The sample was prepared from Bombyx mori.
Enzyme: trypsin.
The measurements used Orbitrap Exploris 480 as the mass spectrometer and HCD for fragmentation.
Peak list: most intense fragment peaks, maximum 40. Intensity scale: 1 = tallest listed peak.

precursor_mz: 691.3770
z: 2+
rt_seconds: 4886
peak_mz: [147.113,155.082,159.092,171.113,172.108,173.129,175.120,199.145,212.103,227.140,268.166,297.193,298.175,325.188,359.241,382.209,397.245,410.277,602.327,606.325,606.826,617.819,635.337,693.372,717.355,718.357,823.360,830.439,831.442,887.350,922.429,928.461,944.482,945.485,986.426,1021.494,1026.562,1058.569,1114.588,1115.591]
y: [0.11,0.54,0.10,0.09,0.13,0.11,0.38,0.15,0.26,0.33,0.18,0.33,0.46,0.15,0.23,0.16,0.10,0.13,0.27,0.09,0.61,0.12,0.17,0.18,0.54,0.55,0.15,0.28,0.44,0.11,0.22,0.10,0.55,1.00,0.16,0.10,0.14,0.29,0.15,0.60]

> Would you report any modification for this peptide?
No, none to report.

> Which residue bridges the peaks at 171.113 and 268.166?
gap=97.053; residue=proline (P); residue mass=97.053

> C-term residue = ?
Arginine, symbol R.

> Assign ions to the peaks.
944.482,y8
717.355,y6
175.120,y1
297.193,a4
830.439,y7
602.327,y5
212.103,internal GPG
359.241,y3
268.166,b3
382.209,internal PGLN
1114.588,y10
325.188,b4
171.113,b2
606.325,y11 2+

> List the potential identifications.
1. LGPGLNIDQDAIR, high

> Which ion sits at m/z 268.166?
The peak at m/z 268.166 is assigned to b3, which represents the first 3 residues (LGP), charge 1+.